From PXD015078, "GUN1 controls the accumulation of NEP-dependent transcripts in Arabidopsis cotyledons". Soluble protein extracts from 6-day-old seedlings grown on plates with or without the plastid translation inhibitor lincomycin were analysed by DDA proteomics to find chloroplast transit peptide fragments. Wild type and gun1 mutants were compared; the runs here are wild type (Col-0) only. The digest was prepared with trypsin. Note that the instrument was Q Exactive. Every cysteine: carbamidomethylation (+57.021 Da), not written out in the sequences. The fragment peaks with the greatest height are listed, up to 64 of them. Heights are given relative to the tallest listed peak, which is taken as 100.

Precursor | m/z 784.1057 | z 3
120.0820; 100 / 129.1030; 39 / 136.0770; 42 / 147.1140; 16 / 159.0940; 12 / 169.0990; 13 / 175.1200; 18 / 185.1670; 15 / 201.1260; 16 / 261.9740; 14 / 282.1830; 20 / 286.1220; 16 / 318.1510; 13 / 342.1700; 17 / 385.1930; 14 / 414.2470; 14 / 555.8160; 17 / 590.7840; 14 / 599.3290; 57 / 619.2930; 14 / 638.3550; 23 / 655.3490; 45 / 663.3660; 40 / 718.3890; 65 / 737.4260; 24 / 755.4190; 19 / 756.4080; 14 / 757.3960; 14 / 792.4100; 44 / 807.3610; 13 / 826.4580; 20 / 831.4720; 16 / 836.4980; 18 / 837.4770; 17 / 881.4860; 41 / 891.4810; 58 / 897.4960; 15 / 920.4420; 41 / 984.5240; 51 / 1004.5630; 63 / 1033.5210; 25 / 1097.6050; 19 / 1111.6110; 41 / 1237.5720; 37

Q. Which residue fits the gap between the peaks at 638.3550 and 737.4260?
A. Taking the difference yields 99.0710, in agreement with valine (V), residue mass 99.0684.

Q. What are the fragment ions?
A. imm(F) = 120.0820, b2 = 169.0990, y1 = 175.1200, b3 = 282.1830, y4 = 414.2470, y6 = 599.3290, b6 = 638.3550, b7 = 737.4260, y8 = 826.4580, b8 = 836.4980, y9 = 897.4960, y10 = 984.5240, y11 = 1097.6050

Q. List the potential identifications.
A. PALVQEVVFGNVLSANLGQAPAR (confident)